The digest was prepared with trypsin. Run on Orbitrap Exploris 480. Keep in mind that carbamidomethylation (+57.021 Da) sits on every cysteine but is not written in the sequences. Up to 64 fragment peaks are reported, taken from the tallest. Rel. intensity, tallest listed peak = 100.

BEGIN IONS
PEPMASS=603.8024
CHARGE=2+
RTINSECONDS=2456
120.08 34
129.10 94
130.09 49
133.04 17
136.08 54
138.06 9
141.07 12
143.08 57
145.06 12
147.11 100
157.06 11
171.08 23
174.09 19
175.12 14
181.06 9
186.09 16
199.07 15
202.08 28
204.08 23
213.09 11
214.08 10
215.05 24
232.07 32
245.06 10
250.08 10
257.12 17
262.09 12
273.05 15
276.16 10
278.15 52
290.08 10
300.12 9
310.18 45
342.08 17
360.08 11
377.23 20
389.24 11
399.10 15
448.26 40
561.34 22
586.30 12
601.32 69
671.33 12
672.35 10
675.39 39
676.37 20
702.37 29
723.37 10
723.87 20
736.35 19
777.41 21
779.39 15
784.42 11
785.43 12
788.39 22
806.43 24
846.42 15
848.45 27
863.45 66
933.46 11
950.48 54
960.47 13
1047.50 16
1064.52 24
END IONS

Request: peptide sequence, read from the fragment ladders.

Precursor record: m/z 603.8024 | charge 2+ | neutral mass 1205.590 Da.

Start at 19.018 (water plus a proton) and follow the y series from the C-terminus:
y1 147.11: +128.09 = K
y2 278.15: +131.04 = M
y4 448.26: +170.11 = tentatively A + V, or G + L/I, order unknown
y5 561.34: +113.08 = L/I
y6 675.39: +114.05 = N
y7 806.43: +131.04 = M
y8 863.45: +57.02 = G
y9 950.48: +87.03 = S
y10 1064.52: +114.04 = N
Going from the last y ion to the whole peptide (MH+): 142.08 = a gap consistent with A + A

b ladder, read from the N-terminal end, beginning with a proton (1.007):
b2 143.08: +142.07 = a gap consistent with A + A
b3 257.12: +114.04 = N

These steps get as far as {142.07}NSGMNL{170.11}MK, leaving the gaps open. Each L may be isoleucine.

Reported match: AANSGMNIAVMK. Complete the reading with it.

AA accounts for the 142.07 gap (calc. 142.074).
AV accounts for the 170.11 gap (calc. 170.106).
Its calculated mass is 1205.590 Da, and the precursor gives 1205.590.

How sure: confident
Interpreted peaks:
  129.10 y1-H2O
  130.09 y1-NH3
  143.08 b2
  147.11 y1
  257.12 b3
  278.15 y2
  448.26 y4
  561.34 y5
  675.39 y6
  806.43 y7
  846.42 y8-NH3
  863.45 y8
  933.46 y9-NH3
  950.48 y9
  1047.50 y10-NH3
  1064.52 y10